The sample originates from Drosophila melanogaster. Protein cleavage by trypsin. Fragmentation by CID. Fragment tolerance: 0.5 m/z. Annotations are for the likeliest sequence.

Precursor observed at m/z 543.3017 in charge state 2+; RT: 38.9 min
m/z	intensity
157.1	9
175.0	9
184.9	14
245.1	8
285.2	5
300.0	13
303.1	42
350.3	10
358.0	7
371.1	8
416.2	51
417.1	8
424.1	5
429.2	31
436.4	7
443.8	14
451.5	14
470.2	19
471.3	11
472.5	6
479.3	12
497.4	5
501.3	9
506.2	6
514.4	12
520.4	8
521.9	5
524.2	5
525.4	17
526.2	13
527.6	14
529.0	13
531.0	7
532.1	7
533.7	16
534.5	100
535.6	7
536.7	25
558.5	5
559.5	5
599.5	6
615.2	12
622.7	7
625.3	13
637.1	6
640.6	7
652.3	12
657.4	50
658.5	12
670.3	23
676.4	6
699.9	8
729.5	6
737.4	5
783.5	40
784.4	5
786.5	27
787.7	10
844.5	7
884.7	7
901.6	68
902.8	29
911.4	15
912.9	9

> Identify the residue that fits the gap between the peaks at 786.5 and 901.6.
Taking the difference yields 115.1, in agreement with aspartate (D), residue mass 115.0.

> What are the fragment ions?
175.0 (y1 +R) | 303.1 (y2 +Q) | 416.2 (y3 +L) | 657.4 (y5 +LQ) | 786.5 (y6 +E) | 901.6 (y7 +D) | 300.0 (b3 +ALD) | 429.2 (b4 +E) | 670.3 (b6 +LQ) | 783.5 (b7 +L) | 911.4 (b8 +Q) | 524.2 (b5-H2O) | 652.3 (b6-H2O) | 157.1 (a2) | 534.5 (parent-H2O++) | 417.1 (y3 isotope) | 658.5 (y5 isotope) | 784.4 (b7 isotope) | 902.8 (y7 isotope)

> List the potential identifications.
{"ALDELQLQR": "very strong"}

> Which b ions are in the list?
b3, b4, b6, b7 and b8.

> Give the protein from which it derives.
Structural maintenance of chromosomes protein (SMC3, Q24098), residues 269 to 277 (other genes whose proteins hold it: 2).

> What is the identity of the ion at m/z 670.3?
That peak, m/z 670.3, is b6: the first 6 residues (ALDELQ), charge 1+.